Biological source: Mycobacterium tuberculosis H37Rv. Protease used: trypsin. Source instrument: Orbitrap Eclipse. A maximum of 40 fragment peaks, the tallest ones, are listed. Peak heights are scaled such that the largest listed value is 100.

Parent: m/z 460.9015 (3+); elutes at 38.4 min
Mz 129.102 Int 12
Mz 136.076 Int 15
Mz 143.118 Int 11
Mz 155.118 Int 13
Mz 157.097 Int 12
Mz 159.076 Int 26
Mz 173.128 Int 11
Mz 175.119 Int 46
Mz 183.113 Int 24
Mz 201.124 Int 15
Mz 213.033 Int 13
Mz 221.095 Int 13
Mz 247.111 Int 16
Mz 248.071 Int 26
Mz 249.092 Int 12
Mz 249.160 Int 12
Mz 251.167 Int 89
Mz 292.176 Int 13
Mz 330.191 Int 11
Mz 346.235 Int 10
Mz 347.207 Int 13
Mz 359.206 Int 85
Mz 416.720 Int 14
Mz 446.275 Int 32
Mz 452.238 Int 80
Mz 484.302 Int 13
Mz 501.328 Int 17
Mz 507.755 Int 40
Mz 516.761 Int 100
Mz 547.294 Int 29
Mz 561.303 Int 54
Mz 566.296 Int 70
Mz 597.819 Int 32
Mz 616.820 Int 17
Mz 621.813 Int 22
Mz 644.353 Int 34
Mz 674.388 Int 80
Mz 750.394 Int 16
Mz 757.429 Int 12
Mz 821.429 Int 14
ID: DATGESVQVYRR
Reliability: 0.90
Modifications: none | Monoisotopic mass: 1379.6793 Da | Mass error: +2.4 ppm | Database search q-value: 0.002 | Protein: Probable transcriptional regulatory protein (Rv2989, O53238) | Position in protein: 92-103 | Taxon: Mycobacterium tuberculosis | Precursor neutral mass: 1379.683 Da
Fragment assignments:
Mz 129.102 Int 12 <n/a>
Mz 136.076 Int 15 <Y immonium>
Mz 143.118 Int 11 <n/a>
Mz 155.118 Int 13 <n/a>
Mz 157.097 Int 12 <n/a>
Mz 159.076 Int 26 <a2>
Mz 173.128 Int 11 <n/a>
Mz 175.119 Int 46 <y1>
Mz 183.113 Int 24 <n/a>
Mz 201.124 Int 15 <n/a>
Mz 213.033 Int 13 <n/a>
Mz 221.095 Int 13 <n/a>
Mz 247.111 Int 16 <n/a>
Mz 248.071 Int 26 <n/a>
Mz 249.092 Int 12 <n/a>
Mz 249.160 Int 12 <n/a>
Mz 251.167 Int 89 <n/a>
Mz 292.176 Int 13 <n/a>
Mz 330.191 Int 11 <n/a>
Mz 346.235 Int 10 <n/a>
Mz 347.207 Int 13 <n/a>
Mz 359.206 Int 85 <n/a>
Mz 416.720 Int 14 <n/a>
Mz 446.275 Int 32 <n/a>
Mz 452.238 Int 80 <n/a>
Mz 484.302 Int 13 <n/a>
Mz 501.328 Int 17 <n/a>
Mz 507.755 Int 40 <n/a>
Mz 516.761 Int 100 <n/a>
Mz 547.294 Int 29 <y9²⁺>
Mz 561.303 Int 54 <n/a>
Mz 566.296 Int 70 <n/a>
Mz 597.819 Int 32 <y10²⁺>
Mz 616.820 Int 17 <n/a>
Mz 621.813 Int 22 <n/a>
Mz 644.353 Int 34 <n/a>
Mz 674.388 Int 80 <n/a>
Mz 750.394 Int 16 <n/a>
Mz 757.429 Int 12 <n/a>
Mz 821.429 Int 14 <n/a>